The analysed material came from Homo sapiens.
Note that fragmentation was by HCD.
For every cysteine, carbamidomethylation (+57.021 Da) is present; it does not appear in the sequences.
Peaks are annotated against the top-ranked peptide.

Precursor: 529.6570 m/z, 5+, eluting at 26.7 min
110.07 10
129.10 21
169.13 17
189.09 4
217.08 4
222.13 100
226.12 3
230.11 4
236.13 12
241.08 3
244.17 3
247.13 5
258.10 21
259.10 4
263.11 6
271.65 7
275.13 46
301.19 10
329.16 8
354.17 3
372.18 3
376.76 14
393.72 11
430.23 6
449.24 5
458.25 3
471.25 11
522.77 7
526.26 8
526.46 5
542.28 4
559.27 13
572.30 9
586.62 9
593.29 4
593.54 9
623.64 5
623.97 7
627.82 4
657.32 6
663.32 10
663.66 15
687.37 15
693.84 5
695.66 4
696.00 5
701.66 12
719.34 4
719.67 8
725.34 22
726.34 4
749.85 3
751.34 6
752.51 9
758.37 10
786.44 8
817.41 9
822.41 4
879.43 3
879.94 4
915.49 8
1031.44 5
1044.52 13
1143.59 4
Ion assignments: 110.07 H immonium, 129.10 y1-H2O, 189.09 internal DT-CO, 217.08 internal DT, 236.13 b4 2+, 241.08 internal EE-H2O, 244.17 y2, 247.13 a2, 259.10 internal EE, 271.65 b5 2+, 275.13 b2, 301.19 y3, 329.16 b6 2+, 354.17 b3-H2O, 372.18 b3, 393.72 y7 2+, 430.23 y4, 449.24 y8-H2O 2+, 458.25 y8 2+, 471.25 b4, 522.77 y9 2+, 526.26 precursor-NH3 5+, 526.46 precursor-NH3 5+ 13C, 542.28 b5, 559.27 y5, 572.30 y10 2+, 586.62 y15 3+, 627.82 y11-H2O 2+, 657.32 b6, 663.32 y17 3+, 663.66 y17 3+ 13C, 687.37 y6, 693.84 y12 2+, 696.00 b18 3+, 701.66 y18 3+, 725.34 y19 3+, 749.85 y13-NH3 2+, 751.34 b13 2+, 758.37 b7, 786.44 y7, 822.41 y14 2+, 879.43 y15 2+, 879.94 y15 2+ 13C, 915.49 y8, 1044.52 y9, 1143.59 y10
Sequence: HHPVADTENKENEVEEVKEEGPK
Chance of being right: 0.99
Modifications: none; Molecular formula: C111H174N32O43; Calculated mass: 2643.2413 Da; Precursor error: +2.8 ppm; Species: Homo sapiens; Precursor neutral mass: 2643.249 Da; Residues whose order the peaks leave open: K10-E11, N12-E13, P22-K23